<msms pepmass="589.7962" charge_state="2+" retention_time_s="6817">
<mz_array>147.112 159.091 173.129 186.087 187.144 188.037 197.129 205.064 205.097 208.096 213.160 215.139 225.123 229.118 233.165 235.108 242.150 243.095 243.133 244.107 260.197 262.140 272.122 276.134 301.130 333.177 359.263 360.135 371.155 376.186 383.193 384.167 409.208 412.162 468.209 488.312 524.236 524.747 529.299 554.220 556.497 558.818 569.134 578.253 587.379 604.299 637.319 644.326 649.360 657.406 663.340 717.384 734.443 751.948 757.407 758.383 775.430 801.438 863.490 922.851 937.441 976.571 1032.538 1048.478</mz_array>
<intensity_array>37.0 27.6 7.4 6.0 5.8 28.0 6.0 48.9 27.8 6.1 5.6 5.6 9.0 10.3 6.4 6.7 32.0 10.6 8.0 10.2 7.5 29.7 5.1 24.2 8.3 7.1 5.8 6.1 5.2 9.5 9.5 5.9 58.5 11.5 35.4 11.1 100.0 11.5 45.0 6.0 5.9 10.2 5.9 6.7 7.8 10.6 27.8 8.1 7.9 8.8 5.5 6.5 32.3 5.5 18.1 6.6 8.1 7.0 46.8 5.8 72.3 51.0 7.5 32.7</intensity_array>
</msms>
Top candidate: IQGGWLDFDK (confident)
Modifications: none; Chemical formula: C55H79N13O16; Bond coverage: 6 of 9; From protein: Large ribosomal subunit protein uL1 (rplA, Q6MJ04); Protein's organism: Bdellovibrio bacteriovorus; Order not fixed by the main ion series: I1-Q2, G3-W5
Marked peaks: 147.112: y1; 159.091: imm W; 225.123: b2-NH3; 242.150: b2; 262.140: y2; 301.130: internal GGW; 376.186: internal LDF; 409.208: y3; 524.236: y4; 637.319: y5; 937.441: y8; 1048.478: y9-NH3

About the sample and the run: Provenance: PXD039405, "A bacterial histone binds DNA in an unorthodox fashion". Conditions of this sample: organism: Bdellovibrio bacteriovorus; material: cells; extract: whole cell extract; method: Q Exactive, HCD, 120 min gradient. Protease: trypsin. Which fragmentation method? HCD.